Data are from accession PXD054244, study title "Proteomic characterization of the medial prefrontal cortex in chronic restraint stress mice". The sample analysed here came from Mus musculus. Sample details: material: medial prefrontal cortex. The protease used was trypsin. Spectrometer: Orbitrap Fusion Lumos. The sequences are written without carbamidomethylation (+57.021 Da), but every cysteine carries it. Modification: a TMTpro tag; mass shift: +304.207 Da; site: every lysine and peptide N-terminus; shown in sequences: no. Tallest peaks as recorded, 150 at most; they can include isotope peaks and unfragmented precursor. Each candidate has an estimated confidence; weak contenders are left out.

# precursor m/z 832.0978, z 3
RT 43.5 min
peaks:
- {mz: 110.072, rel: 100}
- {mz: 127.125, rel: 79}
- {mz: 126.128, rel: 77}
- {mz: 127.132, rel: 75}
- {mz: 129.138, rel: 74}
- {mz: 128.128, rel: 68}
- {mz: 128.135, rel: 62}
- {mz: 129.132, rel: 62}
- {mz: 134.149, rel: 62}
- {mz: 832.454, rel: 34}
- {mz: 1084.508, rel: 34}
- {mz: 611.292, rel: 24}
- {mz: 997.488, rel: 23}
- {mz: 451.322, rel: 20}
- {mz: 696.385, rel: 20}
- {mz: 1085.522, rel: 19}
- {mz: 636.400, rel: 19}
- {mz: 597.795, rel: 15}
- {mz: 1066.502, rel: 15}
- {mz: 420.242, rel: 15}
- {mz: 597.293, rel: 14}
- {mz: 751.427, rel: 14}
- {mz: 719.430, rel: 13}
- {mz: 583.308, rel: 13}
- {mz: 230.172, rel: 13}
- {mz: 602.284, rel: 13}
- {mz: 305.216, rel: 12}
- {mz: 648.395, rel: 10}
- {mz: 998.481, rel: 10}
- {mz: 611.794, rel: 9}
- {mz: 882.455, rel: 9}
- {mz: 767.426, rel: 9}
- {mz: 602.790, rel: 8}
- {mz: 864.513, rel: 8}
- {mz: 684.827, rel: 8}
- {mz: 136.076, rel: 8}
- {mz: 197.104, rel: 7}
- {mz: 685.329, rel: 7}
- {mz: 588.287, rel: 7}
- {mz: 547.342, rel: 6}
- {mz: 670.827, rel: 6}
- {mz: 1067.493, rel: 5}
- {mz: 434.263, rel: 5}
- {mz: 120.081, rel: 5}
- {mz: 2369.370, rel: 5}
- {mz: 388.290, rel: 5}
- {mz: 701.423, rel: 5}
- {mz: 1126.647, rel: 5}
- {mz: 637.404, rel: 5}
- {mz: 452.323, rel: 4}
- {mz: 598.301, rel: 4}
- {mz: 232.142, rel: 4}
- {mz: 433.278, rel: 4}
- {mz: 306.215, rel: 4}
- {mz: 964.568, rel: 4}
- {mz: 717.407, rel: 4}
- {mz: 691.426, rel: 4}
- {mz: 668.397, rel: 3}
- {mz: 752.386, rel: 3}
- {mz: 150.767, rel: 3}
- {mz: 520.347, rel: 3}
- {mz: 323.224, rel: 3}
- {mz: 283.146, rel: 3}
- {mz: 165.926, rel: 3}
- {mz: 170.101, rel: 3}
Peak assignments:
- y1 +K, 451.322
- y3 +GQ, 636.400
- y4 +D, 751.427
- y5 +L, 864.513
- y7 +YV, 1126.647
- b1 +D, 420.242
- b2 +Y, 583.308
- b3 +I, 696.385
- b4 +A, 767.426
- b5 +D, 882.455
- b6 +D, 997.488
- b7 +S, 1084.508
- b8(2+) +H, 611.292
- b9(2+) +F, 684.827
- b7-H2O, 1066.502
- b8-H2O(2+), 602.284
- a3, 668.397
- H immonium, 110.072
- F immonium, 120.081
- Y immonium, 136.076
- cleaved tag, 305.216
- tag reporter, 126.128
- tag reporter, 127.125
- tag reporter, 127.132
- tag reporter, 128.128
- tag reporter, 128.135
- tag reporter, 129.132
- tag reporter, 129.138
- tag reporter, 134.149
- y1+i, 452.323
- b8-H2O(2+)+i, 602.790
- b8(2+)+i, 611.794
- y3+i, 637.404
- b9(2+)+i, 685.329
What it could be:
1. DYIADDSHFYVLDGQK (prob. 99%)
Monoisotopic mass: 2493.2673 Da; Precursor mass error: +1.7 ppm; Backbone bonds with an ion: 13 of 15; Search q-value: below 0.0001; Protein: Sodium channel protein type 3 subunit alpha (Scn3a, A2ASI5); Neutral mass: 2493.272 Da; Order not fixed by the main ion series: Y10-V11, G14-Q15